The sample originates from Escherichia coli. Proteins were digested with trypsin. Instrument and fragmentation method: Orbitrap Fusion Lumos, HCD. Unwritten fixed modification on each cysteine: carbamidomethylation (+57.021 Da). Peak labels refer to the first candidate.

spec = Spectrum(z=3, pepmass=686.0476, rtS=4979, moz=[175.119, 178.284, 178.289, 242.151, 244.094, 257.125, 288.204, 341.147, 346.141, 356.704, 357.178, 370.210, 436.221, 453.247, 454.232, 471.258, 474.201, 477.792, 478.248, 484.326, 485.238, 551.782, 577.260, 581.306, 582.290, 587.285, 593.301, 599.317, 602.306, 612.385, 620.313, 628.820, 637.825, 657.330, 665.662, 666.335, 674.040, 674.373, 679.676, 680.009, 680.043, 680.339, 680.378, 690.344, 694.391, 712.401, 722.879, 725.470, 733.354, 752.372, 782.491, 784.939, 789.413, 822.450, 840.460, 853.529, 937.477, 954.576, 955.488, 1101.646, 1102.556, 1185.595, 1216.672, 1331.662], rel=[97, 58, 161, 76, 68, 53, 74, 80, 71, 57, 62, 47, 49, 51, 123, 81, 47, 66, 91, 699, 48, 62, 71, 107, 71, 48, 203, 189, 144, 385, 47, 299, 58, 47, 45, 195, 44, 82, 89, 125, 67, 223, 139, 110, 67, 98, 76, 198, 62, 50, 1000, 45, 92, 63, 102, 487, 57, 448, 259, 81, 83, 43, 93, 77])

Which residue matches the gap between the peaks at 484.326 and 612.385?
Peak-to-peak difference 128.059; matches glutamine (Q), residue mass 128.059.

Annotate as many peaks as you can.
175.12 y1
242.15 int LQ
244.09 int QD
257.13 b2
288.20 y2
341.15 b3-NH3
357.18 int LQD
370.21 int GALQ
453.25 b4-H2O
454.23 b4-NH3
471.26 b4
477.79 y9++
484.33 y4
581.31 b6-H2O
582.29 b6-NH3
599.32 b6
612.39 y5
680.04 prec-H2O+++
680.38 prec-NH3+++
694.39 b7-H2O
712.40 b7
725.47 y6
782.49 y7
822.45 b8-H2O
840.46 b8
853.53 y8
937.48 b9-H2O
954.58 y9
955.49 b9
1101.65 y10
1102.56 b10
1185.60 b11-H2O
1216.67 y11
1331.66 b13

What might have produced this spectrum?
1. QQTIGALQDFTAGLQPVLR [0.99]

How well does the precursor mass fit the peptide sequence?
We calculate m/z 686.0444, so the error is +4.7 ppm.

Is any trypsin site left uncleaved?
The peptide contains none.